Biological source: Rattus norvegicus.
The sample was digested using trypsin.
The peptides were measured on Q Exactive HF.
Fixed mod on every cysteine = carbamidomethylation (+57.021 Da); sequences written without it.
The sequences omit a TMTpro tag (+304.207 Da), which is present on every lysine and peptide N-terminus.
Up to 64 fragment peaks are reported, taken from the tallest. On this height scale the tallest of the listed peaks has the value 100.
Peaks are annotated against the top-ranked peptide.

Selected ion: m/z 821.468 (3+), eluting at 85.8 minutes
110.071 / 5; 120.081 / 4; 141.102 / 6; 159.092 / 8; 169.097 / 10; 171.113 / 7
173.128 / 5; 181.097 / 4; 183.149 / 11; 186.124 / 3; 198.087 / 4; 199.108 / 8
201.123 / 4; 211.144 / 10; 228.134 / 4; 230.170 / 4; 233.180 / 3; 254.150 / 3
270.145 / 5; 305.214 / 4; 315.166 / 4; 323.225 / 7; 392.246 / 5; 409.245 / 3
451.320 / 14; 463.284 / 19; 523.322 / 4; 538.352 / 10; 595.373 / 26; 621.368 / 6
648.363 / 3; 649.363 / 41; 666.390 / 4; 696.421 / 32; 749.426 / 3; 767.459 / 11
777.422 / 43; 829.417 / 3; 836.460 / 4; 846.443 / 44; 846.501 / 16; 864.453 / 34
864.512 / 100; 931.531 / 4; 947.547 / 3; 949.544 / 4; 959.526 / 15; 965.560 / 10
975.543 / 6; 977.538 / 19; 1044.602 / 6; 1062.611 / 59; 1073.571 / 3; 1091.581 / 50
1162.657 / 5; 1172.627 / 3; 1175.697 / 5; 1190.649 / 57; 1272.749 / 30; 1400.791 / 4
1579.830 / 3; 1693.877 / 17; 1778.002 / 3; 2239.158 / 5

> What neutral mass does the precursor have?
2461.382 Da. Working: subtract the proton mass 1.00728 from the m/z, then multiply by 3.

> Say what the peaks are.
451.320 y1 +K, 538.352 y2 +S, 595.373 y3 +G, 696.421 y4 +T, 767.459 y5 +A, 864.512 y6 +P, 965.560 y7 +T, 1062.611 y8 +P, 1175.697 y9 +L, 1272.749 y10 +P, 392.246 b1 +S, 463.284 b2 +A, 649.363 b3 +W, 777.422 b4 +Q, 864.453 b5 +S, 977.538 b6 +L, 1091.581 b7 +N, 1190.649 b8 +V, 1400.791 b10 +PL, 846.501 y6-18, 947.547 y7-18, 1044.602 y8-18, 846.443 b5-18, 959.526 b6-18, 1073.571 b7-18, 621.368 a3, 749.426 a4, 836.460 a5, 949.544 a6, 1162.657 a8, 141.102 internal-PA-28, 169.097 internal-PA, 171.113 internal-PT-28, 173.128 internal-SL-28, 181.097 internal-PT-18, 183.149 internal-PL-28, 199.108 internal-PT, 201.123 internal-SL, 211.144 internal-PL, 228.134 internal-LN, 270.145 internal-TPA, 315.166 internal-SLN, 409.245 internal-PLPT, 159.092 W immonium, 305.214 whole tag

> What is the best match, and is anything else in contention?
SAWQSLNVPLPTPATGSK (0.99)